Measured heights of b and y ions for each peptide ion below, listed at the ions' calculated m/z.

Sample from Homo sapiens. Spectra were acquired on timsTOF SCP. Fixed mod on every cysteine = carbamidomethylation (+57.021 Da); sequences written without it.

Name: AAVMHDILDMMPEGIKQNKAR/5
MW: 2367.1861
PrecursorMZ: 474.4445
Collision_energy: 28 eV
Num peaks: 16
246.156 87 y(2)
308.680 96 y(5)^2
374.251 52 y(3)
457.780 30 y(8)^2
483.739 58 b(9)^2
488.294 55 y(4)
510.249 69 b(5)
522.301 100 y(9)^2
570.828 60 y(10)^2
616.353 72 y(5)
625.276 24 b(6)
636.348 51 y(11)^2
701.868 10 y(12)^2
738.360 73 b(7)
744.448 68 y(6)
914.553 55 y(8)

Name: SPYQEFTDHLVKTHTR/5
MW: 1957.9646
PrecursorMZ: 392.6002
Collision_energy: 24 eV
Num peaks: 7
413.226 63 y(3)
496.293 89 y(8)^2
514.273 60 y(4)
605.257 54 b(5)
642.368 100 y(5)
741.437 13 y(6)
854.521 77 y(7)

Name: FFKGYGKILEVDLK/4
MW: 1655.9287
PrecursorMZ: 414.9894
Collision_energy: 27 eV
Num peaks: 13
260.197 88 y(2)
375.224 71 y(3)
423.239 59 b(3)
471.266 66 b(8)^2
474.292 41 y(4)
480.261 48 b(4)
507.813 100 y(9)^2
592.329 66 b(10)^2
603.335 48 y(5)
617.856 56 y(11)^2
643.324 26 b(5)
716.419 26 y(6)
755.437 62 y(13)^2

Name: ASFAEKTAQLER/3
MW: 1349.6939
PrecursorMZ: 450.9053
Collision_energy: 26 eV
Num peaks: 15
304.162 71 y(2)
306.145 42 b(3)
359.198 13 y(6)^2
417.246 28 y(3)
423.246 100 y(7)^2
487.767 84 y(8)^2
523.285 69 y(9)^2
545.304 43 y(4)
596.820 93 y(10)^2
616.341 47 y(5)
640.336 69 y(11)^2
717.389 48 y(6)
845.484 50 y(7)
974.527 49 y(8)
1045.564 44 y(9)

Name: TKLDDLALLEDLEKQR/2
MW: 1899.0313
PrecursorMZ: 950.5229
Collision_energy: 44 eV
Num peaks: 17
230.150 71 b(2)
343.234 41 b(3)
431.272 33 y(3)
458.261 41 b(4)
560.315 41 y(4)
573.288 45 b(5)
673.399 100 y(5)
686.372 60 b(6)
757.409 38 b(7)
788.426 28 y(6)
870.493 39 b(8)
917.469 31 y(7)
983.577 8 b(9)
1030.553 44 y(8)
1112.620 16 b(10)
1143.637 42 y(9)
1214.674 10 y(10)

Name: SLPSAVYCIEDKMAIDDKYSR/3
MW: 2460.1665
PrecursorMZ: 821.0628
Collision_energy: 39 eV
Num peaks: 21
213.111 37 y(3)^2
298.176 95 b(3)
385.208 55 b(4)
392.185 55 y(6)^2
448.727 45 y(7)^2
553.309 45 y(4)
555.314 49 b(6)
668.336 35 y(5)
718.377 42 b(7)
747.852 48 b(13)^2
783.363 17 y(6)
783.371 42 b(14)^2
792.390 23 y(13)^2
872.406 55 y(14)^2
896.447 10 y(7)
953.937 100 y(15)^2
954.940 37 b(17)^2
967.484 8 y(8)
1038.990 40 y(17)^2
1082.506 42 y(18)^2
1131.032 11 y(19)^2

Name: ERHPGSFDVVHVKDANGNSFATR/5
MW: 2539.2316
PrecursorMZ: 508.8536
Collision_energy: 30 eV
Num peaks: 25
276.167 13 y(2)
286.151 30 b(2)
289.146 26 b(5)^2
291.156 31 y(5)^2
332.662 26 b(6)^2
347.204 92 y(3)
406.196 27 b(7)^2
423.210 76 b(3)
463.709 100 b(8)^2
494.272 57 y(4)
513.244 43 b(9)^2
520.263 7 b(4)
562.778 29 b(10)^2
577.284 9 b(5)
581.304 24 y(5)
631.307 18 b(11)^2
664.316 23 b(6)
695.347 27 y(6)
708.853 17 y(13)^2
758.387 15 y(14)^2
802.402 6 b(14)^2
926.411 15 b(8)
982.485 2 y(18)^2
1025.480 12 b(9)
1124.548 14 b(10)

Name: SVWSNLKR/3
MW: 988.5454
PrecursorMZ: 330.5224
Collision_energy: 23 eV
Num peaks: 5
303.214 100 y(2)
408.224 35 b(7)^2
416.298 59 y(3)
530.341 59 y(4)
617.373 86 y(5)

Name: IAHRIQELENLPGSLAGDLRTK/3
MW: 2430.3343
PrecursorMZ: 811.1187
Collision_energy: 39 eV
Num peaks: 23
360.219 25 b(6)^2
424.741 57 b(7)^2
478.288 26 b(4)
481.283 23 b(8)^2
517.346 30 y(4)
545.804 100 b(9)^2
557.814 46 y(11)^2
591.373 23 b(5)
602.825 40 b(10)^2
632.373 30 y(5)
659.367 27 b(11)^2
689.394 27 y(6)
760.431 20 y(7)
848.474 14 b(7)
871.981 33 b(16)^2
873.515 22 y(8)
960.547 19 y(9)
961.558 4 b(8)
977.534 24 y(18)^2
1090.600 21 b(9)
1092.598 13 b(20)^2
1114.621 14 y(11)
1227.706 12 y(12)

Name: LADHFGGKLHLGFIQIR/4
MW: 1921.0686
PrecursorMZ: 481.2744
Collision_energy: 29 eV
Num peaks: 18
288.203 40 y(2)
416.262 25 y(3)
437.214 61 b(4)
470.256 88 b(9)^2
492.293 68 y(8)^2
529.346 63 y(4)
538.785 99 b(10)^2
584.283 87 b(5)
623.838 42 b(12)^2
669.904 55 y(12)^2
676.414 40 y(5)
697.372 56 b(13)^2
733.436 68 y(6)
743.438 100 y(13)^2
826.421 55 b(8)
846.520 45 y(7)
983.578 83 y(8)
1096.663 54 y(9)

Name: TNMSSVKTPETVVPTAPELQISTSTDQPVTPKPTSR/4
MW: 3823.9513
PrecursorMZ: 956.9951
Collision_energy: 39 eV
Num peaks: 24
363.199 66 y(3)
393.727 91 y(7)^2
434.170 53 b(4)
460.251 20 y(4)
521.202 49 b(5)
555.817 89 y(10)^2
588.346 20 y(5)
588.782 92 b(11)^2
620.271 74 b(6)
638.316 78 b(12)^2
685.399 60 y(6)
687.850 92 b(13)^2
736.377 68 b(14)^2
786.447 28 y(7)
786.901 66 b(15)^2
801.410 46 y(15)^2
822.419 100 b(16)^2
849.413 68 b(8)
885.515 41 y(8)
921.981 40 y(17)^2
1091.571 94 y(20)^2
1110.627 70 y(10)
1226.140 21 y(23)^2
1275.625 36 b(12)

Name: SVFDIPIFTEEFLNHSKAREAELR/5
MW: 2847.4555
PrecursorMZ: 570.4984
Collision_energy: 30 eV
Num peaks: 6
334.176 8 b(3)
530.299 8 y(9)^2
598.828 48 y(10)^2
655.850 100 y(11)^2
712.392 47 y(12)^2
772.424 63 b(7)